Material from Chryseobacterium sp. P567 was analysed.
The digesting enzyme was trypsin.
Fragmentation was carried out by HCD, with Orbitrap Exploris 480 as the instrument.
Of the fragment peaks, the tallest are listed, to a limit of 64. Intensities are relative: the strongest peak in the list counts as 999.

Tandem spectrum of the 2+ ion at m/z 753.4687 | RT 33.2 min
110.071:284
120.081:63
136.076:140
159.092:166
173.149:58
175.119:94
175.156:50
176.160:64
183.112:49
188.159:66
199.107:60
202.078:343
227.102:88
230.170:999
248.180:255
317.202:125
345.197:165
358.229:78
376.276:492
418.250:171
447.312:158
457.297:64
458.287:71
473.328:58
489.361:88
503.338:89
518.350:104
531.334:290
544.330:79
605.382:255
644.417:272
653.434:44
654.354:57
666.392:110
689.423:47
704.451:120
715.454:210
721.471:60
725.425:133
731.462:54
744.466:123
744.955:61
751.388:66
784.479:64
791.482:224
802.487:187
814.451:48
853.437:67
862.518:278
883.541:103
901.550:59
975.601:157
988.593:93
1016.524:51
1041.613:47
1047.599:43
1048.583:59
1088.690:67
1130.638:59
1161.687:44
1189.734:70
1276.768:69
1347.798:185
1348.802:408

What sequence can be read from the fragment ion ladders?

A neutral mass of 1504.923 Da follows from the precursor at m/z 753.4687 with charge 2+.

y ladder, starting at 19.018 for water plus a proton, read from the C-terminus:
y1 376.276: +357.258 = K(+229.16)
y2 447.312: +71.036 = A
y3 518.350: +71.038 = A
y4 605.382: +87.032 = S
y5 704.451: +99.069 = V
y6 791.482: +87.031 = S
y7 862.518: +71.036 = A
y8 975.601: +113.083 = L/I
y9 1088.690: +113.089 = L/I
y10 1189.734: +101.044 = T
Step from the last y ion to MH+: 316.20 = S with the terminal +229.16

b ladder as read from the N-terminus, with a proton (1.007) as the base:
b1 317.202: +316.195 = S with the terminal +229.16
b2 418.250: +101.048 = T
b3 531.334: +113.084 = L/I
b4 644.417: +113.083 = L/I
b5 715.454: +71.037 = A
b6 802.487: +87.033 = S
b7 901.550: +99.063 = V
b8 988.593: +87.043 = S
What is left from the last b ion to MH+ less water: 499.33 = a gap that this step does not resolve

The spectrum matches [+229.1629]-STLLASVSAAK[+229.1629], whose calculated mass is 1504.923 Da. Caveat: nothing in these steps tells L from I.

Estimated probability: 99%
Marked peaks: 230.170 -> whole tag; 317.202 -> b1; 376.276 -> y1; 418.250 -> b2; 447.312 -> y2; 503.338 -> a3; 518.350 -> y3; 531.334 -> b3; 605.382 -> y4; 644.417 -> b4; 704.451 -> y5; 715.454 -> b5; 744.466 -> parent-H2O(2+); 744.955 -> parent-NH3(2+); 784.479 -> b6-H2O; 791.482 -> y6; 802.487 -> b6; 862.518 -> y7; 883.541 -> b7-H2O; 901.550 -> b7; 975.601 -> y8; 988.593 -> b8; 1041.613 -> b9-H2O; 1088.690 -> y9; 1189.734 -> y10